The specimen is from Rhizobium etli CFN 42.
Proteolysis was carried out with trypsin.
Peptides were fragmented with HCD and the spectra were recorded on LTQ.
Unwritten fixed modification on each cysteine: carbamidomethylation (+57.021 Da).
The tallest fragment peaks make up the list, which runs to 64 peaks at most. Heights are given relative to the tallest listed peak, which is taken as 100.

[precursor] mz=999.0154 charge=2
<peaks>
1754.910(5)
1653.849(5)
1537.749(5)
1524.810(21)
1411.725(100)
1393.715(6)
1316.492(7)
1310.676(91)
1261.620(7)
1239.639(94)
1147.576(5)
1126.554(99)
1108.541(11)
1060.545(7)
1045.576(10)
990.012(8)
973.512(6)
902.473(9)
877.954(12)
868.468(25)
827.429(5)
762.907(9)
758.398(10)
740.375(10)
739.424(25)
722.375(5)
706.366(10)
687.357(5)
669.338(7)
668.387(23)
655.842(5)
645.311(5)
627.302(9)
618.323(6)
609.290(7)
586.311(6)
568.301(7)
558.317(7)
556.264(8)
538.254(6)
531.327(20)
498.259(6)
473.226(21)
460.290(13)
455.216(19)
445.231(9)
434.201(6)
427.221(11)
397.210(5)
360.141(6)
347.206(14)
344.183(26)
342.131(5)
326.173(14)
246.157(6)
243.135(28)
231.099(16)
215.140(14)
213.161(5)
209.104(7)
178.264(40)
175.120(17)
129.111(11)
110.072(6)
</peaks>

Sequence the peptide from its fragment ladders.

At charge 2+, a precursor m/z of 999.0154 gives a neutral mass of 1996.016 Da.

y series, reading in from the C-terminus, initial value water plus a proton (19.018):
y1 175.120: +156.102 = R
y2 246.157: +71.037 = A
y3 347.206: +101.049 = T
y4 460.290: +113.084 = L/I
y5 531.327: +71.037 = A
y6 668.387: +137.060 = H
y7 739.424: +71.037 = A
y8 868.468: +129.044 = E
y10 1126.554: +258.086 = a gap consistent with E + E
y11 1239.639: +113.085 = L/I
y12 1310.676: +71.037 = A
y13 1411.725: +101.049 = T
y14 1524.810: +113.085 = L/I
y15 1653.849: +129.039 = E
y16 1754.910: +101.061 = T
From the last y ion up to MH+: 242.11 = maybe E + L/I, or N + Q; order not shown

b ladder (N-terminus first), start = proton (1.007):
b2 243.135: +242.128 = maybe E + L/I, or K + N; order not shown
b3 344.183: +101.048 = T
b4 473.226: +129.043 = E
b5 586.311: +113.085 = L/I
b6 687.357: +101.046 = T
b7 758.398: +71.041 = A
b ion 1537.749: +779.351 = unidentified residues

Partial sequence: [242.128 Da]TELTAL[258.086 Da]EAHALTAR. L stands for leucine or isoleucine, which have the same mass.

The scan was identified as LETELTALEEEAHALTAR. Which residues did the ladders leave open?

LE weighs 242.127, for the gap of 242.128.
EE weighs 258.085, for the gap of 258.086.
Calculated mass 1996.011 Da; observed 1996.016 Da.

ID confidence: 99%
Fragment ions:
110.072: Imm-H
175.120: y1
209.104: internal AH
215.140: a2
231.099: internal ET
243.135: b2
246.157: y2
326.173: b3-18
342.131: internal ETE-18
344.183: b3
347.206: y3
360.141: internal ETE
445.231: a4
455.216: b4-18
460.290: y4
473.226: b4
531.327: y5
558.317: a5
568.301: b5-18
586.311: b5
655.842: y12^2
668.387: y6
687.357: b6
706.366: y13^2
739.424: y7
758.398: b7
762.907: y14^2
827.429: y15^2
868.468: y8
877.954: y16^2
990.012: parent-18^2
1108.541: y10-18
1126.554: y10
1239.639: y11
1310.676: y12
1393.715: y13-18
1411.725: y13
1524.810: y14
1537.749: b14
1653.849: y15
1754.910: y16